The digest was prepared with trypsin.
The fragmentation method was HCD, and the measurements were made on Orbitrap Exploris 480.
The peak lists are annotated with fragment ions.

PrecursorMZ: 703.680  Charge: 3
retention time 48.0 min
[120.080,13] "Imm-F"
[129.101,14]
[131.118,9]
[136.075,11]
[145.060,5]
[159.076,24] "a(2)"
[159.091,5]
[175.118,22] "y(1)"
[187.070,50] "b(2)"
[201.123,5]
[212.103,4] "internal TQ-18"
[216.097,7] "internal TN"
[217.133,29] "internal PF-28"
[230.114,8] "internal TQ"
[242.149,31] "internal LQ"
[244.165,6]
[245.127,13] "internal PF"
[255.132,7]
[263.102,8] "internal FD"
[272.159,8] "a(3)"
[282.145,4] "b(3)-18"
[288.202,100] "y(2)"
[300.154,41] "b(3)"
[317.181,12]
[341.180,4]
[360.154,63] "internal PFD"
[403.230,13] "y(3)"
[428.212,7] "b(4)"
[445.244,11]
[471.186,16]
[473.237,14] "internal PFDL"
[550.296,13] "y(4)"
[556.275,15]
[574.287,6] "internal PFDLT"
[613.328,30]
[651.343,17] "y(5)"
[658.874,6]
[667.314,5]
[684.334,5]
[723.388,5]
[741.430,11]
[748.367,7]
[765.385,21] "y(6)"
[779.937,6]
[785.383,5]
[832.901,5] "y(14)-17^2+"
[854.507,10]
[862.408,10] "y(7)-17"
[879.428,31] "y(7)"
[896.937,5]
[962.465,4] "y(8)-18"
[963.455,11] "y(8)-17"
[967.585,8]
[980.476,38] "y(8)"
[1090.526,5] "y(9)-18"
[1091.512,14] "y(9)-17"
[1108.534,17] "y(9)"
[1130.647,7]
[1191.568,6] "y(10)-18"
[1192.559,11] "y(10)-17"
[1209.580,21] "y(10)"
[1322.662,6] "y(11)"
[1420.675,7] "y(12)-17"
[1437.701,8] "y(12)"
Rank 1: DALQPFDLTQTNNTFDIR (confidence 99%)
Mods: none; Elemental formula: C92H141N25O32; Intensity explained: 76%; Backbone bonds with an ion: 15 of 17; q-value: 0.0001; Residues the ladder does not order: D1-A2, P5-F6